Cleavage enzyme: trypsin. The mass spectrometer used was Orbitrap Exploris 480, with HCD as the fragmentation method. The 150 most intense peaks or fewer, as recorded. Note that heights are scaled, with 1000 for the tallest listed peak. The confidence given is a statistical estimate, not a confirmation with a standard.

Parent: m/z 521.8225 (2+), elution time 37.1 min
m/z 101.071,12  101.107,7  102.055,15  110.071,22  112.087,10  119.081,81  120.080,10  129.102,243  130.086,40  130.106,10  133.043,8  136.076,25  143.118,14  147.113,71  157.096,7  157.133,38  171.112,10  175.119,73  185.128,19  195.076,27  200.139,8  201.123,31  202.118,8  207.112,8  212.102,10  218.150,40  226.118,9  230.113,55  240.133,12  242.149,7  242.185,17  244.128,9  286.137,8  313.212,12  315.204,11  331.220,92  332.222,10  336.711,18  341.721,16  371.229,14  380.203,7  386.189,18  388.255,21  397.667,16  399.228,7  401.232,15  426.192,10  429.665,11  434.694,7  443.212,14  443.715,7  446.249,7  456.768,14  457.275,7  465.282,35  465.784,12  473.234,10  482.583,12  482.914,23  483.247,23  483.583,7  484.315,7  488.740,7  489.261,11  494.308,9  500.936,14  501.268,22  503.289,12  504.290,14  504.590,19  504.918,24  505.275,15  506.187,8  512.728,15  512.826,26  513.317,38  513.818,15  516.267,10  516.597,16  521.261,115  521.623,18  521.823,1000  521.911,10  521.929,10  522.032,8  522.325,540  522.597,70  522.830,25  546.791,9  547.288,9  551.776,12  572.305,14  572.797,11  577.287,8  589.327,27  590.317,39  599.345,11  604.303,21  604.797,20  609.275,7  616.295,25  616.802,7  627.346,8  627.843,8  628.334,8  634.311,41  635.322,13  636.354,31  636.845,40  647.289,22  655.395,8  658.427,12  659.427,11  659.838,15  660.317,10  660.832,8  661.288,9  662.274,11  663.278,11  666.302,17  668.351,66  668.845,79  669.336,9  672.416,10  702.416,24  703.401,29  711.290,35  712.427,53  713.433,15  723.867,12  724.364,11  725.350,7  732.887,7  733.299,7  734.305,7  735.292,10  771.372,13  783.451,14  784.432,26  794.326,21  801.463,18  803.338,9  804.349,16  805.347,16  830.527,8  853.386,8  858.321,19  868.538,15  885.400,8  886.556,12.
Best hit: IKELIDRR (confidence 0.95)
Elemental formula: C45H83N15O13
Precursor mass error: +0.9 ppm
Bonds covered: 7 of 7
Measured neutral mass: 1041.630 Da
Order not shown by the fragments: none
Peak annotations: y1 at 175.119; y2 at 331.220; y3 at 446.249; y5 at 672.416; y5^2 at 336.711; y6 at 801.463; y6^2 at 401.232; y7^2 at 465.282; b2 at 242.185; b3 at 371.229; b4 at 484.315; b6 at 712.427; b7 at 868.538; y2-H2O at 313.212; y5-NH3 at 655.395; y6-H2O at 783.451; y6-NH3 at 784.432; y7-NH3^2 at 456.768; p-NH3^2 at 513.317; p^2 at 521.823; Imm-K at 101.107; Imm-E at 102.055; Imm-R-NH3 at 112.087; y2 M+1 at 332.222; y7^2 M+1 at 465.784; p-NH3^2 M+1 at 513.818; b6 M+1 at 713.433